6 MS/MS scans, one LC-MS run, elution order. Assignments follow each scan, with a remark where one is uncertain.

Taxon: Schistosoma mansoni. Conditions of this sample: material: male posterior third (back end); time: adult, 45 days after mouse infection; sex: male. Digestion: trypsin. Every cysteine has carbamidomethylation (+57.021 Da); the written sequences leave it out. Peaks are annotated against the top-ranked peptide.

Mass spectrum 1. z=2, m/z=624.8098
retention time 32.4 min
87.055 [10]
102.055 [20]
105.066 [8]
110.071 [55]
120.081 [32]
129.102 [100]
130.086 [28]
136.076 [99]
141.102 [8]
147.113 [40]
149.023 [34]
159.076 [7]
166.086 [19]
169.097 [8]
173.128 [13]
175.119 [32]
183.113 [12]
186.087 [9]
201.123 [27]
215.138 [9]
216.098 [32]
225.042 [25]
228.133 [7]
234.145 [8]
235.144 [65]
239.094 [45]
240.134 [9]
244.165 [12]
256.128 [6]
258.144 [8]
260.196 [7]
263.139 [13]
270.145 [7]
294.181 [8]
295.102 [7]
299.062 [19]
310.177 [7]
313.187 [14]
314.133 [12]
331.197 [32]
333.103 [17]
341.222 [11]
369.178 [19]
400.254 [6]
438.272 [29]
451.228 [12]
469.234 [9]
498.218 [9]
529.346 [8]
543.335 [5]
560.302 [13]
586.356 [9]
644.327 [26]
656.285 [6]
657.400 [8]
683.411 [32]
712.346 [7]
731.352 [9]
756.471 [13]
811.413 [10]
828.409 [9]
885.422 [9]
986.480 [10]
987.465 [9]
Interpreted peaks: y1 +K at 147.11, y2 +S at 234.15, y3 +P at 331.20, y6 +PTD at 644.33, y7 +S at 731.35, y8 +P at 828.41, y9 +G at 885.42, y10 +T at 986.48, b2 +YV at 263.14, y1-H2O at 129.10, y1-NH3 at 130.09, y3-H2O at 313.19, a2 at 235.14, VTG-H2O internal at 240.13, TGP internal at 256.13, VTG internal at 258.14, PTD internal at 314.13, PSPTD internal at 498.22, imm(Y) at 136.08
Peptide call: YVTGPSPTDPSK
Assignment confidence: 0.99
Species: Schistosoma mansoni

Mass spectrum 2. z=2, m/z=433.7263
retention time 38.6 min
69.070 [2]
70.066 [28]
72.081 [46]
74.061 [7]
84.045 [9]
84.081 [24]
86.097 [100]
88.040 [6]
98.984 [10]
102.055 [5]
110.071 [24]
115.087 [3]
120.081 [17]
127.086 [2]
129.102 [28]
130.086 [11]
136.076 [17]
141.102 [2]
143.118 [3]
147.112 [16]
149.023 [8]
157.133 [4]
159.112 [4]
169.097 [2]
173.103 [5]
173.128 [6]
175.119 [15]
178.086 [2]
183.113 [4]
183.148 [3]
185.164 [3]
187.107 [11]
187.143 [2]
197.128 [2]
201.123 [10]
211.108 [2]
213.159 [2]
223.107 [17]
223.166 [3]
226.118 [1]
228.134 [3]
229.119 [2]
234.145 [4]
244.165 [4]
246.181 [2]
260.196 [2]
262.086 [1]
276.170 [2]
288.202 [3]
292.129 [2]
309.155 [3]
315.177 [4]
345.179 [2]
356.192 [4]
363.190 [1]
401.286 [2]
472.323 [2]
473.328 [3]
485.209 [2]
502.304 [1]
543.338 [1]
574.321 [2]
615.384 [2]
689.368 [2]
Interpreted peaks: y1 +K at 147.11, y2 +V at 246.18, b2 +LN at 228.13, y1-H2O at 129.10, y1-NH3 at 130.09, y6-CH4SO at 689.37, b2-NH3 at 211.11, imm(V) at 72.08, imm(K-NH3) at 84.08, imm(L/I) at 86.10
Peptide call: LNM(+15.99)M(+15.99)VVK
Assignment confidence: 0.98
Species: Schistosoma mansoni

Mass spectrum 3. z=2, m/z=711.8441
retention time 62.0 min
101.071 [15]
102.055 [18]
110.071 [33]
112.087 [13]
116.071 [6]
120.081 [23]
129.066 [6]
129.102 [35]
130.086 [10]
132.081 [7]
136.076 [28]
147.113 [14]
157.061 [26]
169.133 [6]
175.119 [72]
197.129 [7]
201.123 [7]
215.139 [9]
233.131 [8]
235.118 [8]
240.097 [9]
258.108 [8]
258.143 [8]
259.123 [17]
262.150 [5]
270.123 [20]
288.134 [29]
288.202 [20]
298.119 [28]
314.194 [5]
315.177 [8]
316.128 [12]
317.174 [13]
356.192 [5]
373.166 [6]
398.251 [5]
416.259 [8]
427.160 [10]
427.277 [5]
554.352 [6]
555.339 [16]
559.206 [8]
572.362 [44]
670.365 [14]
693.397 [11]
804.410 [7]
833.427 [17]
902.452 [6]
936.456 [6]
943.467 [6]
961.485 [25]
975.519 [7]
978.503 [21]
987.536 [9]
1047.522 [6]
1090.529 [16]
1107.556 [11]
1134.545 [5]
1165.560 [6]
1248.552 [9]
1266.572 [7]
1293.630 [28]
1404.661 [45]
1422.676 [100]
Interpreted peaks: y1 +R at 175.12, y4 +QLR at 572.36, y7 +QYD at 978.50, y8 +E at 1107.56, y9 +W at 1293.63, b2 +EW at 316.13, b9 at 1248.55, y2-NH3 at 314.19, y3-NH3 at 427.28, y4-H2O at 554.35, y4-NH3 at 555.34, y5-NH3 at 670.37, y6-NH3 at 833.43, y7-NH3 at 961.49, y8-NH3 at 1090.53, b2-H2O at 298.12, b3-H2O at 427.16, a1 at 102.06, a2 at 288.13, parent at 1422.68, EQ-H2O internal at 240.10, EQ internal at 258.11, QLR internal at 398.25, imm(Q) at 101.07, imm(R-NH3) at 112.09, imm(Y) at 136.08
Peptide call: EWEQYDQLRR
Assignment confidence: 0.99
Species: Schistosoma mansoni

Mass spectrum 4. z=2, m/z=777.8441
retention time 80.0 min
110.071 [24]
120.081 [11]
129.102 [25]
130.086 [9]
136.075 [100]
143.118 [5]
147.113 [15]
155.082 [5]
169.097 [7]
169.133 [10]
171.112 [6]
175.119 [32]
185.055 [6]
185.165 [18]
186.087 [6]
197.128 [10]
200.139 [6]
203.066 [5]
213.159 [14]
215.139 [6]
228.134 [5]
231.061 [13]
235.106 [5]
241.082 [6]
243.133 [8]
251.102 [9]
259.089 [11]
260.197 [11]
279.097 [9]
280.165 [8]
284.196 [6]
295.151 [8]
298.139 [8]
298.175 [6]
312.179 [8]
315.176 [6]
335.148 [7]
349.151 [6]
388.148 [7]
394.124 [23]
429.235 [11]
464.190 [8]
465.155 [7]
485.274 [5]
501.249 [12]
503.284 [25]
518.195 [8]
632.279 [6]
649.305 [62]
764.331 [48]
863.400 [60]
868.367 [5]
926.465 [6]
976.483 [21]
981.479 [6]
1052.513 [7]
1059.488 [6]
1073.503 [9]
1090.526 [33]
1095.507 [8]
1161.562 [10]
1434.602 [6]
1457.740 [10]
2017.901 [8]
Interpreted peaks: y1 +R at 175.12, y2 +H at 312.18, y5 +SSY at 649.31, y6 +D at 764.33, y7 +V at 863.40, y8 +L at 976.48, y9 +N at 1090.53, y10 +A at 1161.56, b2 +DD at 231.06, b3 +Y at 394.12, y2-NH3 at 295.15, y5-NH3 at 632.28, y9-NH3 at 1073.50, a2 at 203.07, LV-CO internal at 185.17, AN internal at 186.09, NL-CO internal at 200.14, LV internal at 213.16, NL internal at 228.13, YA internal at 235.11, SY internal at 251.10, DY internal at 279.10, YAN internal at 349.15, imm(H) at 110.07, imm(Y) at 136.08
Peptide call: DDYANLVDSSYHR
Assignment confidence: 0.99

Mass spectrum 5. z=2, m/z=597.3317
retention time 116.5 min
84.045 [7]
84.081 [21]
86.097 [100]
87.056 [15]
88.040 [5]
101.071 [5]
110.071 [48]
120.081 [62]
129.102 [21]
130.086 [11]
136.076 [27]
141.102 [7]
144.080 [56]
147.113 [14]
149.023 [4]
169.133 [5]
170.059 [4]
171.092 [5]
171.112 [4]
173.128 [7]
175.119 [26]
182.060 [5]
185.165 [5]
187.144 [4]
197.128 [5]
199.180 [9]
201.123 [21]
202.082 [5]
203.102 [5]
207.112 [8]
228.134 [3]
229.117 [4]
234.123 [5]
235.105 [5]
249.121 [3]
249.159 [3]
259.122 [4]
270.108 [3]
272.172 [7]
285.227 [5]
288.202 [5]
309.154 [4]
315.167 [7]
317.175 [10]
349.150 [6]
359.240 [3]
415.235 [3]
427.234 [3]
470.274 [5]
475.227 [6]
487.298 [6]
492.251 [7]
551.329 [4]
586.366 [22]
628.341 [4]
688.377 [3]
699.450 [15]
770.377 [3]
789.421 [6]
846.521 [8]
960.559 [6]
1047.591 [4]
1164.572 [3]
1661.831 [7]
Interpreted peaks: y1 +K at 147.11, y1-H2O at 129.10, y1-NH3 at 130.09, b7-NH3 at 770.38, imm(K-NH3) at 84.08, imm(L/I) at 86.10, imm(D) at 88.04, imm(F) at 120.08
Peptide call: SRDDLLSFLK
Assignment confidence: 0.55

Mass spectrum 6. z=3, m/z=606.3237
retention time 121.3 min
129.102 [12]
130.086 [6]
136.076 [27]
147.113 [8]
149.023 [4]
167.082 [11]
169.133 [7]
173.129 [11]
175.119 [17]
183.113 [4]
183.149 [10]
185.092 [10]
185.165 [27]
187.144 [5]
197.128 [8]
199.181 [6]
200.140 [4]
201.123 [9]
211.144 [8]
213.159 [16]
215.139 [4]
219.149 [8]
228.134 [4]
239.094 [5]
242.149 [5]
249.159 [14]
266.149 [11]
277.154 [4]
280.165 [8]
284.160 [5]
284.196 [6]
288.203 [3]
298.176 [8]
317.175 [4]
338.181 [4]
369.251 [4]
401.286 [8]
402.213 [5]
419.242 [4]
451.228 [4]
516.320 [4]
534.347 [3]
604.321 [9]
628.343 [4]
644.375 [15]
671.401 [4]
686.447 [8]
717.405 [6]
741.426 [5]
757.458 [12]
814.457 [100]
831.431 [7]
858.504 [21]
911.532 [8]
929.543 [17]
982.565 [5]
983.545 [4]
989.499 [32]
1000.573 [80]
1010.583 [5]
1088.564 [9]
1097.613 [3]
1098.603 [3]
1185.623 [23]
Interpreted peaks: y1 +R at 175.12, y4 +LVF at 534.35, y5 +H at 671.40, y6 +C at 831.43, y8 +GT at 989.50, y9 +V at 1088.56, y10 +P at 1185.62, b2 +YL at 277.15, a2 at 249.16, imm(Y) at 136.08
Peptide call: YLQINPVGTCHLVFR
Assignment confidence: 0.99
Probable co-eluting peptide: IPSVPIANPFR [z=2] - b2 at 211.14, b3 at 298.18, y3 at 419.24, y5 at 604.32, y6 at 717.41, y7 at 814.46, y10 at 1097.61